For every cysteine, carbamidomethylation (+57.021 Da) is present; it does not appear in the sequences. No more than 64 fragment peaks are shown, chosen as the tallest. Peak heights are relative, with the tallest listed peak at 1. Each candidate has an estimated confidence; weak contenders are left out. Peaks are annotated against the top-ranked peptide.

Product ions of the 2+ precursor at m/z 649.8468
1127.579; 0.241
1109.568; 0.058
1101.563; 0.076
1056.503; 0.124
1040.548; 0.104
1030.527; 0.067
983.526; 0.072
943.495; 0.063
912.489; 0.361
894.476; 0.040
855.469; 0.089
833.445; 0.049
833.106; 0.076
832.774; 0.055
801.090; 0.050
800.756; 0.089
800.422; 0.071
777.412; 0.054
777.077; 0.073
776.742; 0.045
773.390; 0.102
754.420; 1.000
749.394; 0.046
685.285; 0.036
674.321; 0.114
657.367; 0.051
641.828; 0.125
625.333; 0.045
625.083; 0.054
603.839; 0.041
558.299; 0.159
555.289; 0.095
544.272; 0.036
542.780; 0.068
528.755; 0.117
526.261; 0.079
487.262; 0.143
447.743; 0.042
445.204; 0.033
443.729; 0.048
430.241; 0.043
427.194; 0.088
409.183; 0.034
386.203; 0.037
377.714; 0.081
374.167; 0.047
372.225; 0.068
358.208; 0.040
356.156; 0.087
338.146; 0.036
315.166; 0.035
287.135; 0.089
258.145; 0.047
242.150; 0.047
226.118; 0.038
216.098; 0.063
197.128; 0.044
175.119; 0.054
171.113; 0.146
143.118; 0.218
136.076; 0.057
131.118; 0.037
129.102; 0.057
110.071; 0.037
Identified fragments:
y(1) 175.119
y(7) 749.394
y(8)^2+ 443.729
y(10)^2+ 542.780
b(2)-H2O 197.128
b(10)-H2O 943.495
immonium H 110.071
immonium Y 136.076
Top hit: LTPTHAGSPVYR
Reliability: 0.80
Other contenders: none close
Observed mass: 1297.679 Da
Likely co-fragmented peptide: QAASGLVGQENAR (2+, m/z 650.83): y(6) 674.321, y(7) 773.390, y(10) 1030.527, y(11) 1101.563

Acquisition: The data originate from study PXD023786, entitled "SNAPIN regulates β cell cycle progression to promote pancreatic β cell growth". Sample species: Mus musculus. The sample: strain: Min6; material: pancreatic beta cell line cells; treatment: anti-Flag pull-down; extract: Flag immunoprecipitation eluate. Peptides were produced with trypsin as the protease. Fragmentation: HCD; instrument: Orbitrap Fusion Lumos.